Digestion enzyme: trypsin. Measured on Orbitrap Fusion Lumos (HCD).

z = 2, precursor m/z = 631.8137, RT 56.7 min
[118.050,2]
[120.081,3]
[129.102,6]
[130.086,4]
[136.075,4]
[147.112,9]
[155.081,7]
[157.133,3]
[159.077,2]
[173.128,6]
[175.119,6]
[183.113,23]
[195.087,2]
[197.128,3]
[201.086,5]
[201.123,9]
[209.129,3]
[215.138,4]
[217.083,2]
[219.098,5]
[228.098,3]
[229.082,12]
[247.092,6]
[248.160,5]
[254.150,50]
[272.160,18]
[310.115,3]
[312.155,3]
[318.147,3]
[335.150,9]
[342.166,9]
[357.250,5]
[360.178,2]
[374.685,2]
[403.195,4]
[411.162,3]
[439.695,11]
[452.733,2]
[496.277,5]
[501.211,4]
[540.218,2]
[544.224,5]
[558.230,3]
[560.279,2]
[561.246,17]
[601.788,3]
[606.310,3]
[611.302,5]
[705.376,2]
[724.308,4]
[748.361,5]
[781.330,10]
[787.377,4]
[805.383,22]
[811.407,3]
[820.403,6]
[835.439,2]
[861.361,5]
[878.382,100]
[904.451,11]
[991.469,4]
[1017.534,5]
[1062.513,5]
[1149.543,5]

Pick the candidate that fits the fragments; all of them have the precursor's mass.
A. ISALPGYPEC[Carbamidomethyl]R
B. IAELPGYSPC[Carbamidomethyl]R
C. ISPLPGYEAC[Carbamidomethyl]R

Answer: A

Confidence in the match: 0.99
Interpreted peaks:
| m/z | ion |
|---|---|
| 175.119 | y1 |
| 335.150 | y2 |
| 561.246 | y4 |
| 724.308 | y5 |
| 781.330 | y6 |
| 878.382 | y7 |
| 439.695 | y7^2 |
| 991.469 | y8 |
| 1062.513 | y9 |
| 1149.543 | y10 |
| 201.123 | b2 |
| 272.160 | b3 |
| 544.224 | y4-17 |
| 861.361 | y7-17 |
| 183.113 | b2-18 |
| 254.150 | b3-18 |
| 173.128 | a2 |
| 155.081 | internal-PG |
| 159.077 | internal-SA |
| 318.147 | internal-PGY |
| 136.075 | imm Y |